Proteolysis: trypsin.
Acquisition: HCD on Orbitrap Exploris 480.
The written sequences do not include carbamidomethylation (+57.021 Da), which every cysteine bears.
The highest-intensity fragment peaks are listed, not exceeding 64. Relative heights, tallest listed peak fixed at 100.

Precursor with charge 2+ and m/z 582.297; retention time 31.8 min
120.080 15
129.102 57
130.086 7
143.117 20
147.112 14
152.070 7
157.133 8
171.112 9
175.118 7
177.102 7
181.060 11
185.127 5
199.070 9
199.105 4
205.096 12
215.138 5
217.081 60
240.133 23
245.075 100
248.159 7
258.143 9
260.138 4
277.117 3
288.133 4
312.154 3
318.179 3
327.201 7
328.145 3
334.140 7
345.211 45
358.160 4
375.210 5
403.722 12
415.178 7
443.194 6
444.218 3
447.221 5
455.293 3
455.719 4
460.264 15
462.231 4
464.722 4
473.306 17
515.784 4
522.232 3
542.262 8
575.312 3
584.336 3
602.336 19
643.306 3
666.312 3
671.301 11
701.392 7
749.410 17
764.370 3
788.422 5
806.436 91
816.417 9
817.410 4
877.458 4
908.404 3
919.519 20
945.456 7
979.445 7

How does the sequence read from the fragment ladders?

The neutral mass is 1162.579 Da for the 2+ precursor at m/z 582.297.

The y ions, taken from the C-terminus, build up from water plus a proton (19.018):
y1 147.112: +128.094 = K
y2 248.159: +101.047 = T
y3 345.211: +97.052 = P
y4 473.306: +128.095 = K
y6 749.410: +276.104 = possibly E + F (order not shown)
y7 806.436: +57.026 = G
y8 919.519: +113.083 = L/I
Mass difference, last y ion to MH+: 244.07 = possibly D + E (order not shown)

Beginning at a proton (1.007), read the b ions from the N-terminus:
b2 245.075: +244.068 = possibly D + E (order not shown)
b3 358.160: +113.085 = L/I
b4 415.178: +57.018 = G

Sequence with mass gaps: [gap 244.068]LG[gap 276.104]KPTK. L is written for L/I.

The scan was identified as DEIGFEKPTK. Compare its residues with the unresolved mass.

DE weighs 244.070, for the gap of 244.068.
FE weighs 276.111, for the gap of 276.104.
The whole peptide comes to 1162.587 Da, against 1162.579 measured.

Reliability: 99%
Ion assignments: 147.112 y1, 248.159 y2, 345.211 y3, 473.306 y4, 749.410 y6, 375.210 y6^2, 806.436 y7, 403.722 y7^2, 919.519 y8, 460.264 y8^2, 245.075 b2, 358.160 b3, 415.178 b4, 129.102 y1-H2O, 130.086 y1-NH3, 327.201 y3-H2O, 455.293 y4-H2O, 584.336 y5-H2O, 788.422 y7-H2O, 515.784 y9-H2O^2, 217.081 a2, 143.117 int. IG-CO, 171.112 int. IG, 177.102 int. GF-CO, 199.105 int. PT, 205.096 int. GF, 240.133 int. EK-H2O, 258.143 int. EK, 277.117 int. FE, 318.179 int. IGF, 334.140 int. GFE, 447.221 int. EIGF, 462.231 int. GFEK, 120.080 imm. F